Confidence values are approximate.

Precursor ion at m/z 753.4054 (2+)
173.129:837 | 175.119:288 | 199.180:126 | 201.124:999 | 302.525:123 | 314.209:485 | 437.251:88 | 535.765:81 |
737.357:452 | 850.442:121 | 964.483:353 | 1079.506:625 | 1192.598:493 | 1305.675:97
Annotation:
ion	m/z
y1+	175.12
y3+	437.25
y6+	737.36
y7+	850.44
y8+	964.48
y9+	1079.51
y10+	1192.60
y11+	1305.68
b2+	201.12
b3+	314.21
a2+	173.13
Candidate: SLLLDNINADYVR, firm, 99%
Modified residues: none; Calculated monoisotopic mass: 1504.7886 Da; Error: +5.1 ppm; Intensity explained: 94%; Backbone bonds with an ion: 8 of 12; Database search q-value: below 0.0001; Precursor neutral mass: 1504.796 Da

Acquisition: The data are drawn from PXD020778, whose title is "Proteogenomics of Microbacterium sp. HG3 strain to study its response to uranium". Species: Microbacterium sp. The sample was digested using trypsin. Acquisition instrument: Q Exactive HF.